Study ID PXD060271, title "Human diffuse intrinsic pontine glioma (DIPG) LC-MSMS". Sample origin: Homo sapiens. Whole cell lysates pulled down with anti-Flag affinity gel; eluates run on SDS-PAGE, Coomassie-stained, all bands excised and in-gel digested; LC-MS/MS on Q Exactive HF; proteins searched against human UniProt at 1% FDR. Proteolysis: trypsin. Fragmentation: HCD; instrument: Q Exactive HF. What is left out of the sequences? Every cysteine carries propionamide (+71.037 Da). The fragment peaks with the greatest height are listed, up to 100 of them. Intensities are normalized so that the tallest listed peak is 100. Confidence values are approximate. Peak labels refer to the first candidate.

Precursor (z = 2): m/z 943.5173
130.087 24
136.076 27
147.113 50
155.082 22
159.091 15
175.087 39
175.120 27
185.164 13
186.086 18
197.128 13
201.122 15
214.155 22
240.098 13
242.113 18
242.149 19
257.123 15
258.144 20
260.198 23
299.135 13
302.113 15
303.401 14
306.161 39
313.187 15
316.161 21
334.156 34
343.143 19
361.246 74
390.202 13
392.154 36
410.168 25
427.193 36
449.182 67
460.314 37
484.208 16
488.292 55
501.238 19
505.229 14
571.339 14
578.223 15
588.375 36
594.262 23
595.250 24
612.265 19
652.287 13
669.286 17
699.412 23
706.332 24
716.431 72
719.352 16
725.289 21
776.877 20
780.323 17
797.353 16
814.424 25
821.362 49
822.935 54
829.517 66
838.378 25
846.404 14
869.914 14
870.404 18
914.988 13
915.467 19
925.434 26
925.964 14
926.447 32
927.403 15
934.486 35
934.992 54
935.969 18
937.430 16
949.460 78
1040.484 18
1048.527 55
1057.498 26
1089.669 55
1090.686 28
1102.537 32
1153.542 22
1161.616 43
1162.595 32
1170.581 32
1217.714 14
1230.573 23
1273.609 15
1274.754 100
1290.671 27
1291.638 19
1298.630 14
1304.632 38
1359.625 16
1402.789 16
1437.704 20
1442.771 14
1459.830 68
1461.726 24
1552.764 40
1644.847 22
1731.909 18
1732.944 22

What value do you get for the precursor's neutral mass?
Mass (neutral) 1885.020 Da, computed as (m/z − 1.00728) × 2.

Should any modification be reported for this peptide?
No, nothing to report.

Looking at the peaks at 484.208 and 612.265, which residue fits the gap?
The residue mass of glutamine (Q) is 128.059, which matches the gap of 128.057.

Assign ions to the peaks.
y1-NH3 130.087
y1 147.113
b2 155.082
int GQ 186.086
int VT 201.122
int IQ-CO 214.155
b3 242.113
int IQ 242.149
int QQ 257.123
y2 260.198
b4 299.135
y3 361.246
b5-NH3 410.168
b5 427.193
y4 460.314
b6 484.208
y5-NH3 571.339
y5 588.375
b7-H2O 594.262
b7-NH3 595.250
b7 612.265
b8 669.286
y6-NH3 699.412
y6 716.431
b9-NH3 780.323
b9 797.353
y7 829.517
y17^2 914.988
b10-NH3 927.403
p-NH3^2 934.992
b11-NH3 1040.484
b11 1057.498
y9 1089.669
b12-NH3 1153.542
b12 1170.581
y10 1217.714
y11 1274.754
b13 1298.630
y12 1402.789
y13-NH3 1442.771
y13 1459.830
y16 1731.909

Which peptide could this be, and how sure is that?
GPSGQGQGQFLIQQVTLK
Probability: 99%

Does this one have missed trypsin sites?
Missed sites: 0.

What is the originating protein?
Mannosyl-oligosaccharide glucosidase (MOGS, Q13724), residues 310 to 327.